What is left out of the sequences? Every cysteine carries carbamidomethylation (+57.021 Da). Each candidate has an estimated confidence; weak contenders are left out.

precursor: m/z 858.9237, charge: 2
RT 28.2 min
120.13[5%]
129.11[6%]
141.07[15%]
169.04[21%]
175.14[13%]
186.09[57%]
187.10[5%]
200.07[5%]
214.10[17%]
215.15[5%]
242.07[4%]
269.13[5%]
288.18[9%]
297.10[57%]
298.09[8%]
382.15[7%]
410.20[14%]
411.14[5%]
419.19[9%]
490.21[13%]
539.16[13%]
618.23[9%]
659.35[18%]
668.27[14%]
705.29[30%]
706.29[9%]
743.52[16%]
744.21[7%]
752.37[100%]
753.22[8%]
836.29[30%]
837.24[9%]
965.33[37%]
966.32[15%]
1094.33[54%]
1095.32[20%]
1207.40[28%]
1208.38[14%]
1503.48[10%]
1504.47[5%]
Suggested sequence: NVPAQLEEMSQAMIR [0.99]
Modifications: none | Formula: C71H121N21O24S2 | Theoretical neutral mass: 1715.8335 Da | Share of listed intensity explained: 75% | Protein match: RNA polymerase II-associated factor 1 homolog (atms, Q9VN55) | Residues: 233-247 | Species: Drosophila melanogaster | Observed mass: 1715.833 Da
Peaks accounted for:
120.13[5%] [none]
129.11[6%] [none]
141.07[15%] [none]
169.04[21%] [none]
175.14[13%] [y1+]
186.09[57%] [a2+]
187.10[5%] [none]
200.07[5%] [none]
214.10[17%] [b2+]
215.15[5%] [none]
242.07[4%] [none]
269.13[5%] [none]
288.18[9%] [y2+]
297.10[57%] [none]
298.09[8%] [none]
382.15[7%] [b4+]
410.20[14%] [none]
411.14[5%] [none]
419.19[9%] [y3+]
490.21[13%] [y4+]
539.16[13%] [none]
618.23[9%] [y5+]
659.35[18%] [y11-H2O++]
668.27[14%] [y11++]
705.29[30%] [y6+]
706.29[9%] [y6+ iso1]
743.52[16%] [y13-H2O++]
744.21[7%] [none]
752.37[100%] [b7+ or y13++]
753.22[8%] [none]
836.29[30%] [y7+]
837.24[9%] [y7+ iso1]
965.33[37%] [y8+]
966.32[15%] [y8+ iso1]
1094.33[54%] [y9+]
1095.32[20%] [y9+ iso1]
1207.40[28%] [y10+]
1208.38[14%] [y10+ iso1]
1503.48[10%] [y13+]
1504.47[5%] [y13+ iso1]

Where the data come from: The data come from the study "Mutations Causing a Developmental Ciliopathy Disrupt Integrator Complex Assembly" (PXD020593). The study's record names Drosophila melanogaster and Homo sapiens. Conditions of this sample: strain: S2. Proteins were proteolysed with trypsin. What were the spectra measured on? Orbitrap Fusion. Fragment masses are of low resolution, good to about 0.5 m/z.